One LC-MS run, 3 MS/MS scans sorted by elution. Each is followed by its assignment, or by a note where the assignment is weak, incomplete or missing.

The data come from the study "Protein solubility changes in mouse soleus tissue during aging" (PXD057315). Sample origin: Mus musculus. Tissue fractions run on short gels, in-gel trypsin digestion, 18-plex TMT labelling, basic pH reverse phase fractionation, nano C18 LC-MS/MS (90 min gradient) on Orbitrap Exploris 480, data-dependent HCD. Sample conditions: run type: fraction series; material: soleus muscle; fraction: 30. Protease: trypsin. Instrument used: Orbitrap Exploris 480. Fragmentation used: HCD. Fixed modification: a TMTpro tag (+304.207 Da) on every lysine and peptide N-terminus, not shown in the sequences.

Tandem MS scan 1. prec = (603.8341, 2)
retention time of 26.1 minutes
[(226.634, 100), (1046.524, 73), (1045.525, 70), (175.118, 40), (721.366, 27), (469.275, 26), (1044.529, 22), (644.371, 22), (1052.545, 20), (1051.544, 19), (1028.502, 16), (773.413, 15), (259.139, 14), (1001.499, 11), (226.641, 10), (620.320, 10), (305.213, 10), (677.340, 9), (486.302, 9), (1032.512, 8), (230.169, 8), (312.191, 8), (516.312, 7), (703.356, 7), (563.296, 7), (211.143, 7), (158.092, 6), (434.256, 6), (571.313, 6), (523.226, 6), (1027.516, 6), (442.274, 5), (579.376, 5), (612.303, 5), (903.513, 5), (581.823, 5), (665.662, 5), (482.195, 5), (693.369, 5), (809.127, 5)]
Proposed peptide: EEGTPLTR 0.80; or anything else 0.20
Precursor neutral mass: 1205.654 Da
Fragment annotation: [(158.09, "y1-NH3"), (175.12, "y1"), (259.14, "y2-NH3"), (305.21, "tag ion"), (312.19, "internal-TPL"), (434.26, "b1"), (469.28, "y4-NH3"), (486.30, "y4"), (563.30, "b2"), (620.32, "b3"), (644.37, "y6"), (693.37, "a4"), (703.36, "b4-H2O"), (721.37, "b4"), (773.41, "y7")]

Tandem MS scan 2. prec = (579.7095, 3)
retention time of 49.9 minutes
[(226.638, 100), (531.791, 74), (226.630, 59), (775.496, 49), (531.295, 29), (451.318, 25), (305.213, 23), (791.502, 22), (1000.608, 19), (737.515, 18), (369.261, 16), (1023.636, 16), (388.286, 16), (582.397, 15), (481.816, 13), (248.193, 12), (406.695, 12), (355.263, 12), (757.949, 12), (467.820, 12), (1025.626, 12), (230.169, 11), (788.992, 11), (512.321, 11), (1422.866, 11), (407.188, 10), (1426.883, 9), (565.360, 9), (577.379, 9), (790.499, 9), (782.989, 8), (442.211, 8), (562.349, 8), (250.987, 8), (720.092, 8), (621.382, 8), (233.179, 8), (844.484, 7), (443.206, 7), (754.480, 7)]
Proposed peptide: KPQPLNK 0.55; or anything else 0.45
Precursor neutral mass: 1736.107 Da
Fragment annotation: [(305.21, "tag ion"), (369.26, "b1++"), (451.32, "y1"), (481.82, "b3++"), (565.36, "y2"), (737.52, "b1"), (775.50, "y4"), (1000.61, "y6")]

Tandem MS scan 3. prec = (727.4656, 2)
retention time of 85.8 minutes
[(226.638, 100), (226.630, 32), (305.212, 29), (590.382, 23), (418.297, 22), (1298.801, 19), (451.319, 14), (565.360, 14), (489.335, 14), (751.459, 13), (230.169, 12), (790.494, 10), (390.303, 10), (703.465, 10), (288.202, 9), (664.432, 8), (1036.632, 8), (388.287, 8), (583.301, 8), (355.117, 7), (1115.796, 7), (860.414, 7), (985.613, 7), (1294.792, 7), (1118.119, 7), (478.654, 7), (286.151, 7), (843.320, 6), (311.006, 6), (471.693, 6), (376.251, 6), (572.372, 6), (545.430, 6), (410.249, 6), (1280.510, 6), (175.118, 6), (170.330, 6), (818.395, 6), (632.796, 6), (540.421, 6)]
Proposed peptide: LATISVNK 0.98
Precursor error: +0.4 ppm
Precursor neutral mass: 1452.917 Da
Fragment annotation: [(305.21, "tag ion"), (390.30, "a1"), (418.30, "b1"), (451.32, "y1"), (489.34, "b2"), (565.36, "y2"), (572.37, "b3-H2O"), (590.38, "b3"), (664.43, "y3"), (703.47, "b4"), (751.46, "y4"), (790.49, "b5"), (1036.63, "y7")]